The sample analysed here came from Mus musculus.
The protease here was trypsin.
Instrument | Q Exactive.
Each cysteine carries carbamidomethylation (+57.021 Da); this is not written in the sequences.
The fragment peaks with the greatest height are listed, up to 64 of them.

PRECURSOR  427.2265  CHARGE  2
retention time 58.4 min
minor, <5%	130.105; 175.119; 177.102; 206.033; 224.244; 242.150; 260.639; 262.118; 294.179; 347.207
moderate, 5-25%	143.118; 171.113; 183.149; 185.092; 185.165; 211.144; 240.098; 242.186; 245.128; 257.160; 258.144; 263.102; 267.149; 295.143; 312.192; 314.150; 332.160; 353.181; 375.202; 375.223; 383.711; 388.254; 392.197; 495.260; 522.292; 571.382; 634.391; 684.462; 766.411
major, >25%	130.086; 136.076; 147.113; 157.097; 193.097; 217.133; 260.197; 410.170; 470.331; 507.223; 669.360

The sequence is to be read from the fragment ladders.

The 2+ precursor ion, m/z 427.2265, has neutral mass 852.438 Da.

y series, read from the C-terminus, starting from water plus a proton (19.018):
y1 147.113: +128.095 = K
y2 260.197: +113.084 = L/I
y3 375.223: +115.026 = D
y4 522.292: +147.069 = F
y5 669.360: +147.068 = F
y6 766.411: +97.051 = P
The gap from the last y ion to the whole peptide (MH+) is 87.03, which corresponds to S

The b ladder begins at 1.007 (a proton) and is read from the N-terminus:
b2 185.092: +184.085 = a gap (could be P + S, in either order)
b3 332.160: +147.068 = F

Match: SPFFDIK, calculated mass 852.438 Da. The steps do not tell L from I, so the letters chosen there are not shown by the ladders.

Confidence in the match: 99%
Ion assignments: y1 +K = 147.113, y2 +I = 260.197, y3 +D = 375.223, y4 +F = 522.292, y5 +F = 669.360, y6 +P = 766.411, y6++ = 383.711, b2 +SP = 185.092, b3 +F = 332.160, y1-NH3 = 130.086, y2-H2O = 242.186, b3-H2O = 314.150, a2 = 157.097, internal PF-CO = 217.133, internal PF = 245.128, internal FD = 263.102, internal FF-CO = 267.149, internal FF = 295.143, internal PFF = 392.197, internal FFD = 410.170, internal PFFD = 507.223